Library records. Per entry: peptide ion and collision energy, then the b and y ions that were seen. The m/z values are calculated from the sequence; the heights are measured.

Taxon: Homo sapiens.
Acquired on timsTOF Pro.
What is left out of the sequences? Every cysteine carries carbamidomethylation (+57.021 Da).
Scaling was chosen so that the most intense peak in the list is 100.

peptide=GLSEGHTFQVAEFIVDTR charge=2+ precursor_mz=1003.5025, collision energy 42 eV
- 276.167 <95> = y2+
- 490.262 <74> = y4+
- 581.268 <53> = b6+
- 682.315 <91> = b7+
- 750.414 <46> = y6+
- 829.384 <45> = b8+
- 879.457 <20> = y7+
- 950.494 <50> = y8+
- 1049.563 <73> = y9+
- 1177.621 <100> = y10+
- 1256.591 <70> = b12+

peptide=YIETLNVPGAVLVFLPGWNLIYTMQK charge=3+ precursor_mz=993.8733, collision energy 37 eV
- 507.245 <69> = b4+
- 507.260 <100> = y4+
- 598.810 <61> = y9++
- 620.329 <69> = b5+
- 627.321 <32> = y10++
- 670.323 <61> = y5+
- 675.847 <89> = y11++
- 732.389 <58> = y12++
- 734.372 <52> = b6+
- 783.407 <58> = y6+
- 805.924 <84> = y13++
- 833.440 <46> = b7+
- 912.000 <42> = y15++
- 987.515 <47> = b9+
- 1058.552 <32> = b10+
- 1074.090 <39> = y19++
- 1157.620 <36> = b11+
- 1196.613 <63> = y9+
- 1253.635 <56> = y10+
- 1350.688 <49> = y11+
- 1629.925 <24> = b15+

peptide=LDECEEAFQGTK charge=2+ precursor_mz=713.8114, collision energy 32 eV
- 229.118 <67> = b2+
- 248.160 <47> = y2+
- 305.182 <61> = y3+
- 358.161 <61> = b3+
- 433.241 <58> = y4+
- 518.192 <64> = b4+
- 580.309 <64> = y5+
- 647.234 <46> = b5+
- 651.346 <81> = y6+
- 776.277 <45> = b6+
- 780.389 <100> = y7+
- 847.314 <58> = b7+
- 909.431 <26> = y8+
- 994.382 <84> = b8+
- 1069.462 <50> = y9+
- 1122.441 <51> = b9+
- 1179.462 <44> = b10+
- 1198.505 <29> = y10+
- 1313.531 <47> = y11+

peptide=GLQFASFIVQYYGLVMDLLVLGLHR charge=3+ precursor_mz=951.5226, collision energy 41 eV
- 299.171 <93> = b3+
- 312.178 <35> = y2+
- 425.262 <66> = y3+
- 446.240 <29> = b4+
- 460.806 <67> = y8++
- 482.283 <62> = y4+
- 517.277 <100> = b5+
- 595.367 <15> = y5+
- 604.309 <62> = b6+
- 694.436 <31> = y6+
- 751.377 <42> = b7+
- 799.958 <40> = y14++
- 807.520 <38> = y7+
- 864.461 <61> = b8+
- 881.490 <43> = y15++
- 945.519 <50> = y16++
- 963.530 <24> = b9+
- 995.053 <49> = y17++
- 1035.631 <10> = y9+
- 1051.595 <57> = y18++
- 1091.588 <17> = b10+
- 1125.129 <62> = y19++
- 1166.671 <62> = y10+
- 1254.652 <44> = b11+
- 1265.740 <25> = y11+
- 1277.698 <57> = y22++

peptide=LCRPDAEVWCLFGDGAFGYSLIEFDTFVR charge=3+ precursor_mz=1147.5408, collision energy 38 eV
- 774.360 <100> = b12++
- 784.399 <37> = y6+
- 913.441 <60> = y7+
- 941.451 <22> = b8+
- 997.948 <70> = b17++
- 1026.526 <40> = y8+
- 1226.642 <28> = y10+

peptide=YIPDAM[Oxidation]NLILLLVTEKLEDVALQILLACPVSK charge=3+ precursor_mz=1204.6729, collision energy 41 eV
- 277.155 <75> = b2+
- 590.297 <61> = y5+
- 661.334 <48> = y6+
- 774.418 <100> = y7+
- 1113.624 <83> = y20++
- 1128.645 <40> = y10+
- 1242.687 <95> = b22++
- 1363.258 <26> = b24++

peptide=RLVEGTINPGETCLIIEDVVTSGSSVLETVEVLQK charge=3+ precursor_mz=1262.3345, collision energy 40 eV
- 388.255 <95> = y3+
- 487.324 <57> = y4+
- 616.366 <92> = y5+
- 769.457 <45> = b7+
- 945.507 <76> = y18++
- 945.525 <60> = y8+
- 1055.546 <100> = b19++
- 1058.609 <52> = y9+
- 1105.080 <86> = b20++
- 1244.710 <96> = y11+
- 1388.763 <9> = y13+

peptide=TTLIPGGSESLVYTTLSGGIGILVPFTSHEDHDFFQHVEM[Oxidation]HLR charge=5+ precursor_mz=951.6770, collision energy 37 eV
- 213.135 <4> = y3++
- 316.187 <100> = b3+
- 425.262 <22> = y3+
- 429.271 <53> = b4+
- 640.366 <21> = b7+
- 800.408 <33> = y6+
- 928.413 <47> = y14++
- 1040.458 <56> = y16++
- 1056.557 <21> = b11+
- 1090.982 <35> = y17++
- 1155.626 <18> = b12+
- 1213.043 <56> = y19++
- 1262.577 <46> = y20++

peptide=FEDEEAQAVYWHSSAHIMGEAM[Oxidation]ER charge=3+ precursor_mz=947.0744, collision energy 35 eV
- 277.118 <67> = b2+
- 392.145 <81> = b3+
- 650.230 <33> = b5+
- 708.298 <55> = y6+
- 721.268 <100> = b6+
- 839.339 <62> = y7+
- 840.352 <37> = b14++
- 849.326 <34> = b7+
- 910.896 <90> = y15++
- 920.363 <29> = b8+
- 952.423 <33> = y8+
- 995.949 <22> = y17++
- 1019.432 <70> = b9+
- 1059.978 <29> = y18++
- 1334.583 <34> = y12+
- 1505.633 <45> = b12+